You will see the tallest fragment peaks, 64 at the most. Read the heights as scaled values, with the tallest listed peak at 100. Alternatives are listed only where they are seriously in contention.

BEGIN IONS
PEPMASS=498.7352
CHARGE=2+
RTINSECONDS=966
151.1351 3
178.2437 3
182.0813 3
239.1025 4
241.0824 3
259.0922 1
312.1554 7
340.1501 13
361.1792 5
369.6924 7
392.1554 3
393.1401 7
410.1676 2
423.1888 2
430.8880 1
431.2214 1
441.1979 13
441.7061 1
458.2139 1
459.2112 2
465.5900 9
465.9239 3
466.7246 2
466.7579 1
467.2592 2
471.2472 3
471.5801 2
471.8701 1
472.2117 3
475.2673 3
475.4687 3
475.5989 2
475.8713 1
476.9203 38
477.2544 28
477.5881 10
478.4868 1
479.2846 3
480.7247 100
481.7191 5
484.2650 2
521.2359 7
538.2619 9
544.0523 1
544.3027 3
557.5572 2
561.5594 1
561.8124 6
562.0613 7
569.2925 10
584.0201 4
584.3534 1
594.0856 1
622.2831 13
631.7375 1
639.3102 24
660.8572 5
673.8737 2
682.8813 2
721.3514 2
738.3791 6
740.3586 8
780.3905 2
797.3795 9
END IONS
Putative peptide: EEVTKGNGY
Estimated probability: 0.99
Formula: C42H65N11O17
Share of listed intensity explained: 35%
Cleavages seen: 6 of 8
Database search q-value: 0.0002
From protein: NLR family CARD domain-containing protein 4 (NLRC4, Q9NPP4)
Position in protein: 465-473
Protein's organism: Homo sapiens
Ions assigned:
m/z 639.3102: y6
m/z 622.2831: y6-NH3
m/z 340.1501: b3-H2O
m/z 441.1979: b4-H2O
m/z 569.2925: b5-H2O
m/z 538.2619: y5
m/z 797.3795: b8-H2O
m/z 740.3586: b7-H2O
m/z 521.2359: y5-NH3
m/z 393.1401: y4-NH3
m/z 369.6924: y7 2+
m/z 738.3791: y7
m/z 361.1792: y7-NH3 2+
m/z 239.1025: y2
m/z 182.0813: y1
m/z 392.1554: y4-H2O
m/z 241.0824: b2-H2O
m/z 410.1676: y4
m/z 721.3514: y7-NH3
m/z 459.2112: b4
m/z 259.0922: b2

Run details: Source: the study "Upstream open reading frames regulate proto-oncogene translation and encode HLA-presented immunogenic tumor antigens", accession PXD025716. Source organism: Homo sapiens. Sample details: material: CD34-enriched hematopoietic progenitor cells from mobilized blood; clinical group: benign (no hematological malignancy); extract: HLA class I peptides (W6/32 immunoaffinity); method: nano-LC-MS/MS, Orbitrap Fusion Lumos, CID, positive. No protease was added before measurement. Fragmentation used: CID.